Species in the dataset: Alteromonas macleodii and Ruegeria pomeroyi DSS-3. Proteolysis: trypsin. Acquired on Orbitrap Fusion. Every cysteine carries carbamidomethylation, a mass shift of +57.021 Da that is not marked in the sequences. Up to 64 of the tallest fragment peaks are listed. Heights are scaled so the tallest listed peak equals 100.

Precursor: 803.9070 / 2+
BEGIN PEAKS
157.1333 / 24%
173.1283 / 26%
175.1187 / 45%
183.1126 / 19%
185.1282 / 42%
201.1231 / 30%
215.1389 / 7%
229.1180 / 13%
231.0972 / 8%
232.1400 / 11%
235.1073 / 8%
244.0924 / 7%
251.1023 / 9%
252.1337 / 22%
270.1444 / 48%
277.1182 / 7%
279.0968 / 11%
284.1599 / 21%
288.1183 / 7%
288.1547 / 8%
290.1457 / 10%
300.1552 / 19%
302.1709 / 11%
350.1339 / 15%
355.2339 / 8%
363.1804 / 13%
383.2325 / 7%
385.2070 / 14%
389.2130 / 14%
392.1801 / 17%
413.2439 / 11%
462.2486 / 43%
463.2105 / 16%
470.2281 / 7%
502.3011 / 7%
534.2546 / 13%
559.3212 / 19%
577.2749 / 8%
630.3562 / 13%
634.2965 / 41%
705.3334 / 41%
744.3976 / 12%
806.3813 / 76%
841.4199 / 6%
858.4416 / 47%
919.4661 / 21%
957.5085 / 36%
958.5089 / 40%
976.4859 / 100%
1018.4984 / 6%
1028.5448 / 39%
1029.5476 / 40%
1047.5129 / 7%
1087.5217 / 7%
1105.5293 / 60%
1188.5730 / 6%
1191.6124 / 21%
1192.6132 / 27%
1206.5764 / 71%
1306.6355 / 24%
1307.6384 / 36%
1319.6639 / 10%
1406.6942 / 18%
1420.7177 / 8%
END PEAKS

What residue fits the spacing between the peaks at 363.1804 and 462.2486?
The interval measures 99.0682 and matches valine (V), residue mass 99.0684.

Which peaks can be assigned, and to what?
976.4859: y(10) | 806.3813: y(8) | 1206.5764: y(12) | 1105.5293: y(11) | 270.1444: b(3)-H2O | 175.1187: y(1) | 462.2486: y(4) | 634.2965: y(6) | 705.3334: y(7) | 201.1231: b(2) | 173.1283: a(2) | 919.4661: y(9) | 284.1599: int(TSL-H2O) | 300.1552: int(EGL) | 183.1126: b(2)-H2O | 1406.6942: y(14) | 363.1804: y(3) | 302.1709: int(TSL) | 232.1400: y(2) | 1319.6639: y(13) | 288.1547: b(3) | 231.0972: int(TE) | 577.2749: y(5) | 215.1389: int(LT) | 288.1183: int(TEG) | 383.2325: b(4)-H2O | 244.0924: int(AGD) | 1087.5217: y(11)-H2O | 1188.5730: y(12)-H2O

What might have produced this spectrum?
VTSLTEGLTAGDVMGR (confident)
Further peaks fit a co-eluting peptide: LAIDYAVNNAGIVDR [z=2] - 185.1282: b(2) | 290.1457: y(2) | 389.2130: y(3) | 502.3011: y(4) | 559.3212: y(5) | 630.3562: y(6) | 744.3976: y(7) | 858.4416: y(8) | 957.5085: y(9) | 1028.5448: y(10) | 1191.6124: y(11) | 1306.6355: y(12)